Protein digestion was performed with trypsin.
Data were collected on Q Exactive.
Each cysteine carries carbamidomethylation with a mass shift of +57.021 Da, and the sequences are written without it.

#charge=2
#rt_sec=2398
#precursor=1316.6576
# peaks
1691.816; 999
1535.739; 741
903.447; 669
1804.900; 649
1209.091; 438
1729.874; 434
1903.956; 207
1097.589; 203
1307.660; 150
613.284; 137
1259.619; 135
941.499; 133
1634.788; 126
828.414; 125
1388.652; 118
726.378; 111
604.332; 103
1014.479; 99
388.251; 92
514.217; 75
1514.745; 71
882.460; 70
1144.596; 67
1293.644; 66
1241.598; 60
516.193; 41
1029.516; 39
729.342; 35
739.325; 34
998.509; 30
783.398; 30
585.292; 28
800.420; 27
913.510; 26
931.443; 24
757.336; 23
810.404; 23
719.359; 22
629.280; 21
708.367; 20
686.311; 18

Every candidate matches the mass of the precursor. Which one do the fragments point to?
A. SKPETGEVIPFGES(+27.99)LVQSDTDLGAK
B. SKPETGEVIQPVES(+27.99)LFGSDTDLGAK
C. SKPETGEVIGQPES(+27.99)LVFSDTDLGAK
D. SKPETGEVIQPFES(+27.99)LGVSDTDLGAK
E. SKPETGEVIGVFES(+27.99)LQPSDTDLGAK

E
Ion matches (b and y): 10 for A, 10 for B, 12 for C, 10 for D and 19 for E.

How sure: 0.90
Labelled peaks:
  388.251 y4
  514.217 PETGE internal
  516.193 PSDTD internal
  604.332 y6
  613.284 PETGEV internal
  629.280 PSDTDL internal
  686.311 y13-17^2
  719.359 y7
  729.342 b7
  800.420 a8
  810.404 b8-18
  828.414 b8
  903.447 y9
  941.499 b9
  998.509 b10
  1014.479 y10-17
  1097.589 b11
  1144.596 y11
  1209.091 y23^2
  1241.598 y12-18
  1259.619 y12
  1307.660 parent-18^2
  1388.652 y13
  1535.739 y14
  1634.788 y15
  1691.816 y16
  1729.874 b16
  1804.900 y17
  1903.956 y18